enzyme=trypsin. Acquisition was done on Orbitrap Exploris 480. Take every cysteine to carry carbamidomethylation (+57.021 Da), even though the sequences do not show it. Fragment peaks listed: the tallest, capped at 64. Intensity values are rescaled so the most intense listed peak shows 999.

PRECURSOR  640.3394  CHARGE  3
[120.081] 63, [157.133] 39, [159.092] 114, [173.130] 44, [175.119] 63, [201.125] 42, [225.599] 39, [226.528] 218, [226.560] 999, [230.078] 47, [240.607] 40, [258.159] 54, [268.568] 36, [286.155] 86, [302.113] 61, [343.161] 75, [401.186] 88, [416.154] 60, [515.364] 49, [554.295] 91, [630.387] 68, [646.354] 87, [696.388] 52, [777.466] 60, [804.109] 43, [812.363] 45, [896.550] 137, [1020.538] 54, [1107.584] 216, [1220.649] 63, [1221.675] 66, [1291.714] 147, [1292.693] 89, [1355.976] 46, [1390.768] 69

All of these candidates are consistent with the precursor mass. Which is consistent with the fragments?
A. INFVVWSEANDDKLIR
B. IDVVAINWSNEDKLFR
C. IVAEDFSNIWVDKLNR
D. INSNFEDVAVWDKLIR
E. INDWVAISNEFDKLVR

Option E. Matched b and y ions by option: 1 for A, 1 for B, 2 for C, 1 for D and 12 for E.

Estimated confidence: high
What each peak is: 175.119 (y_1), 515.364 (y_4), 630.387 (y_5), 777.466 (y_6), 1020.538 (y_8), 1107.584 (y_9), 554.295 (y_9++), 1220.649 (y_10), 1291.714 (y_11), 646.354 (y_11++), 1390.768 (y_12), 343.161 (b_3), 416.154 (int. NDW), 120.081 (immonium F), 159.092 (immonium W)